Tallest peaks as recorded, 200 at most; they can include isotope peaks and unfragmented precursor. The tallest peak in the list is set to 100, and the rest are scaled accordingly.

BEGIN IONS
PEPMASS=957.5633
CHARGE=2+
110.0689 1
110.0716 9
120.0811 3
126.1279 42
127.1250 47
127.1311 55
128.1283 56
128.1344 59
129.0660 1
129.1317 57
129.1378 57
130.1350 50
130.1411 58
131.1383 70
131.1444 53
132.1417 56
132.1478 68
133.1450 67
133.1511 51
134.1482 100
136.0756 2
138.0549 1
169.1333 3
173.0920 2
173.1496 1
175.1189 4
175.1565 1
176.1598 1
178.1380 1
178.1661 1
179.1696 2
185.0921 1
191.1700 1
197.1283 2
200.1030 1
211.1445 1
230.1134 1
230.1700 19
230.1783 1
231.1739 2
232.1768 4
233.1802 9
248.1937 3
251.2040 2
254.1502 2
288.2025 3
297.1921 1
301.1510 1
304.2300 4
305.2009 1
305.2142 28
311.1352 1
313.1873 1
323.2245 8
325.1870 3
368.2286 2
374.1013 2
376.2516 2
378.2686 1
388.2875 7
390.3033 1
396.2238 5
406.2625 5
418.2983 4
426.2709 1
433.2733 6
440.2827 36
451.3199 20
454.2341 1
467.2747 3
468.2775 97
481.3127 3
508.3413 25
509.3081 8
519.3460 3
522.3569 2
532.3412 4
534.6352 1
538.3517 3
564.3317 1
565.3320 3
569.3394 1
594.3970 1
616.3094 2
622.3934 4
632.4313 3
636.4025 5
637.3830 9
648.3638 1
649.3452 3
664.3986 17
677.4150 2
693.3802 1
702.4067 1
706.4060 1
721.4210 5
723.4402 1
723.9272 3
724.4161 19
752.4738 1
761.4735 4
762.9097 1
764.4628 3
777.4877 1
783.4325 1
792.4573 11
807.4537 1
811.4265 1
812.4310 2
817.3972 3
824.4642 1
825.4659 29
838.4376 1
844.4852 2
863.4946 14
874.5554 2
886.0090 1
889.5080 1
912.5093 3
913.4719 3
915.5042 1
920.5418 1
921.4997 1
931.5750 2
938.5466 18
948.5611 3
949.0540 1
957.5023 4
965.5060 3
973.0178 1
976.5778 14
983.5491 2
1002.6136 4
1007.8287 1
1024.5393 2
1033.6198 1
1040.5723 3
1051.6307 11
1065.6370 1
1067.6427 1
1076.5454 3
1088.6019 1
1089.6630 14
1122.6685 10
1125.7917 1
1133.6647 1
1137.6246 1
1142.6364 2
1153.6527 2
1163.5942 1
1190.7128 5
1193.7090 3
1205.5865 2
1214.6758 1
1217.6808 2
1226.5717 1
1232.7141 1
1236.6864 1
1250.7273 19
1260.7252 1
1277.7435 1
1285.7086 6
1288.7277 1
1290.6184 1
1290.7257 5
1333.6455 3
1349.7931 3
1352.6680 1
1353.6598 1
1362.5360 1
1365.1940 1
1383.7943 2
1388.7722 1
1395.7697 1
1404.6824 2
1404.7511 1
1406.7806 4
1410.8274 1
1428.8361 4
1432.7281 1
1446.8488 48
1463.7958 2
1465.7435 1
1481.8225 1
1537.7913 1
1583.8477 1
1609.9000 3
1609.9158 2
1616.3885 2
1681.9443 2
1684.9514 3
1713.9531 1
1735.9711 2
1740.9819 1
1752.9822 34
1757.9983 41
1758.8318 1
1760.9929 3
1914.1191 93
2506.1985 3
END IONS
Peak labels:
126.13: reporter
127.13: reporter
127.13: reporter
128.13: reporter
128.13: reporter
129.07: int(GA)
129.13: reporter
129.14: reporter
130.14: reporter
130.14: reporter
131.14: reporter
131.14: reporter
132.14: reporter
132.15: reporter
133.15: reporter
133.15: reporter
134.15: reporter
136.08: imm. Y
169.13: int(PV-CO)
197.13: int(PV)
200.10: int(GAA)
254.15: int(PVG)
305.21: cleaved tag
313.19: int(GAAL)
325.19: int(PVGA)
396.22: int(PVGAA)
440.28: a1
451.32: y1
468.28: b1
508.34: y2
509.31: int(PVGAAL)
565.33: b2
636.40: a3
637.38: y3
664.40: b3
706.41: y4-H2O
721.42: b4
723.93: y12++
724.42: y4
764.46: a5
792.46: b5
807.45: y5-H2O
825.47: y5
863.49: b6
920.54: y6-H2O
938.55: y6
948.56: precursor-H2O++
976.58: b7
1033.62: y7-H2O
1051.63: y7
1089.66: b8
1122.67: y8
1190.71: b9
1193.71: y9
1232.71: y10-H2O
1250.73: y10
1277.74: b10
1349.79: y11
1388.77: b11-H2O
1406.78: b11
1428.84: y12-H2O
1446.85: y12
1463.80: b12
1914.12: precursor
Peptide matches:
1) [+304.2071]-YPVGAALLTSEGK[+304.2071]: very strong, 99%
Mods: a TMTpro tag on the N-terminus and a TMTpro tag on K13
Chemical formula: C75[13C]14H146N16[15N]4O25
Calculated mass: 1913.1119 Da
Precursor error: +0.1 ppm
Backbone bonds with an ion: 12 of 12
Neutral mass: 1913.112 Da
Stretches of unproven order: none

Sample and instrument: The sample was prepared from Python bivittatus. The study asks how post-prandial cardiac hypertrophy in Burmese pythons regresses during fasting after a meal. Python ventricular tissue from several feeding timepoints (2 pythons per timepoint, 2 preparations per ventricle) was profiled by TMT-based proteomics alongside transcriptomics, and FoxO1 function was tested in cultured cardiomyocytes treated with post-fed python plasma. Protease used: trypsin. Instrument used: Q Exactive HF-X. Fragment peaks have been charge-reduced to 1+ wherever their charge could be determined.